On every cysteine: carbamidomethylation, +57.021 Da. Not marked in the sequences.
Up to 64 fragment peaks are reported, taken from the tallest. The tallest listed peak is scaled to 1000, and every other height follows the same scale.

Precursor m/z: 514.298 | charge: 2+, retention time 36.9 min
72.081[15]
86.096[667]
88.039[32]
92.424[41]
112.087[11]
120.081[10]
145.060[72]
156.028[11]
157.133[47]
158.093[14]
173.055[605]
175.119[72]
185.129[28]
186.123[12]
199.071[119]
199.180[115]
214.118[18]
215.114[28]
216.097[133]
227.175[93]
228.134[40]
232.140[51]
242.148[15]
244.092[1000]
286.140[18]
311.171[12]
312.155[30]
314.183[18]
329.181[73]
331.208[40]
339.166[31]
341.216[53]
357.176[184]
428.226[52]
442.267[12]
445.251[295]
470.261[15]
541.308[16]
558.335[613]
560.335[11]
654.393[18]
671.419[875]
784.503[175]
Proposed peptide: DGAILINVGR
Certainty: 99%
Modifications: none
Chemical formula: C44H78N14O14
Matched intensity: 96%
Bond coverage: 8 of 9
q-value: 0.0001
Stretches of unproven order: D1-G2
Peak labels:
- immonium V, 72.081
- immonium L/I, 86.096
- a1, 88.039
- immonium R-NH3, 112.087
- a2, 145.060
- AI-CO internal, 157.133
- y1-NH3, 158.093
- b2, 173.055
- y1, 175.119
- AI internal, 185.129
- NV-CO internal, 186.123
- IL-CO internal, 199.180
- NV internal, 214.118
- y2-NH3, 215.114
- a3, 216.097
- IL internal, 227.175
- IN internal, 228.134
- y2, 232.140
- GAI internal, 242.148
- b3, 244.092
- y3-NH3, 314.183
- a4, 329.181
- y3, 331.208
- b4-H2O, 339.166
- LIN internal, 341.216
- b4, 357.176
- y4-NH3, 428.226
- a5, 442.267
- y4, 445.251
- b5, 470.261
- y5-NH3, 541.308
- y5, 558.335
- y6-NH3, 654.393
- y6, 671.419
- y7, 784.503

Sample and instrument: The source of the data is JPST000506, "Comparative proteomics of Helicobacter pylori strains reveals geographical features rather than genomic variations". Recorded for this sample: organism: Helicobacter pylori. Protease for the digest: trypsin.